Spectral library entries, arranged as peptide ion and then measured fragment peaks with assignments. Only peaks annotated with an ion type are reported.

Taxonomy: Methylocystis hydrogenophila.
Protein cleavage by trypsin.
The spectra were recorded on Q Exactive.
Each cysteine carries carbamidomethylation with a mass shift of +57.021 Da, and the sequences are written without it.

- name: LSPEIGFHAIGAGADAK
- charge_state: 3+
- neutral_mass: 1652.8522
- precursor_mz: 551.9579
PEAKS
120.081 / 34% "F immonium"
129.102 / 44% "y1-H2O"
130.086 / 22% "y1-NH3"
147.113 / 35% "y1"
157.097 / 8% "SP-CO internal"
171.113 / 8% "IG internal"
173.129 / 78% "a2"
185.093 / 9% "SP internal"
199.108 / 49% "PE-CO internal"
200.140 / 13% "y2-H2O"
201.124 / 56% "b2"
218.150 / 100% "y2"
227.103 / 75% "PE internal"
314.135 / 8% "SPE internal"
333.178 / 12% "y3"
340.187 / 15% "PEI internal"
413.192 / 10% "GFHA internal"
455.741 / 18% "y10++"
461.236 / 17% "y5"
485.252 / 70% "y15+++"
532.272 / 12% "y6"
544.275 / 18% "PEIGF internal"
557.786 / 27% "y12++"
589.294 / 88% "y7"
614.328 / 74% "y13++"
669.843 / 21% "y14-H2O++"
678.849 / 41% "y14++"
681.334 / 15% "PEIGFH internal"
702.377 / 54% "y8"
718.372 / 7% "y15-H2O++"
727.376 / 71% "y15++"
770.892 / 15% "y16++"
773.416 / 54% "y9"
910.477 / 24% "y10"
1114.566 / 17% "y12"
Estimated probability: 0.99

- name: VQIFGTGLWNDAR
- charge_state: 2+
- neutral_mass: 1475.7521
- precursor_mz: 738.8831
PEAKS
120.081 / 9% "F immonium"
175.119 / 7% "y1"
200.139 / 9% "a2"
211.108 / 16% "b2-NH3"
214.156 / 3% "QI-CO internal"
228.134 / 100% "b2"
233.165 / 6% "IF-CO internal"
242.150 / 2% "QI internal"
246.156 / 19% "y2"
261.160 / 3% "IF internal"
341.219 / 20% "b3"
475.227 / 5% "y4"
559.771 / 3% "y10-H2O++"
661.303 / 11% "y5"
680.342 / 4% "y12-H2O++"
774.391 / 5% "y6"
831.412 / 16% "y7"
932.457 / 10% "y8"
971.468 / 3% "y9-H2O"
972.458 / 2% "y9-NH3"
989.481 / 39% "y9"
1118.536 / 4% "y10-H2O"
1119.522 / 3% "y10-NH3"
1136.548 / 53% "y10"
1231.621 / 3% "b11"
1232.620 / 3% "b11 iso1"
1249.634 / 44% "y11"
1360.661 / 2% "y12-NH3"
Estimated probability: 0.99

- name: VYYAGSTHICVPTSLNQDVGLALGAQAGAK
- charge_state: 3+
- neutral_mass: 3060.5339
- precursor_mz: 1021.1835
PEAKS
235.144 / 17% "a2"
243.109 / 8% "NQ internal"
244.093 / 4% "QD internal"
263.139 / 14% "b2"
275.172 / 10% "y3"
346.210 / 18% "y4"
358.136 / 9% "NQD internal"
426.202 / 9% "b3"
474.266 / 9% "y5"
513.267 / 9% "PTSLN internal"
545.304 / 10% "y6"
602.327 / 57% "y7"
641.329 / 11% "PTSLNQ internal"
715.409 / 41% "y8"
759.856 / 3% "b14-H2O++"
786.446 / 56% "y9"
861.394 / 3% "b8-H2O"
873.414 / 3% "b16-H2O++"
879.400 / 7% "b8"
897.472 / 3% "y19-NH3++"
899.536 / 16% "y10"
905.984 / 11% "y19++"
906.485 / 13% "y19++ iso1"
946.456 / 10% "b17++"
956.552 / 100% "y11"
992.481 / 12% "b9"
995.461 / 4% "b18-NH3++"
1003.973 / 4% "b18++"
1055.620 / 34% "y12"
1152.513 / 35% "b10"
1170.652 / 33% "y13"
1223.586 / 11% "a11"
1251.584 / 85% "b11"
1281.693 / 7% "y14-NH3"
1298.706 / 10% "y14"
1412.752 / 16% "y15"
1518.720 / 8% "b14-H2O"
1621.794 / 3% "a15"
1631.786 / 4% "b15-H2O"
1649.803 / 10% "b15"
1650.806 / 12% "b15 iso1"
1763.847 / 5% "b16"
Estimated probability: 0.99

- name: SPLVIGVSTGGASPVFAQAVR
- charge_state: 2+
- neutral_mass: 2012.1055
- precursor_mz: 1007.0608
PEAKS
157.098 / 6% "a2"
171.113 / 2% "IG internal"
175.119 / 10% "y1"
183.150 / 7% "PL-CO internal"
185.092 / 11% "b2"
185.165 / 2% "LV-CO internal"
211.144 / 13% "PL internal"
213.160 / 2% "LV internal"
270.182 / 6% "a3"
274.189 / 2% "y2"
280.166 / 10% "b3-H2O"
298.176 / 74% "b3"
310.213 / 14% "PLV internal"
345.226 / 6% "y3"
369.250 / 27% "a4"
379.236 / 7% "b4-H2O"
397.245 / 76% "b4"
423.299 / 7% "PLVI internal"
473.284 / 7% "y4"
480.321 / 2% "PLVIG internal"
482.335 / 12% "a5"
492.321 / 5% "b5-H2O"
510.330 / 26% "b5"
544.324 / 7% "y5"
549.344 / 8% "b6-H2O"
567.351 / 28% "b6"
579.390 / 4% "PLVIGV internal"
638.424 / 10% "a7"
648.411 / 5% "b7-H2O"
666.419 / 22% "b7"
691.392 / 9% "y6"
735.445 / 2% "b8-H2O"
753.453 / 2% "b8"
887.512 / 29% "y8"
974.543 / 25% "y9"
998.055 / 2% "p-H2O++"
1045.586 / 11% "y10"
1102.604 / 22% "y11"
1159.622 / 53% "y12"
1260.672 / 35% "y13"
1329.698 / 4% "y14-H2O"
1347.704 / 100% "y14"
1446.766 / 23% "y15"
1503.792 / 92% "y16"
1616.879 / 47% "y17"
1715.964 / 6% "y18"
Estimated probability: 0.99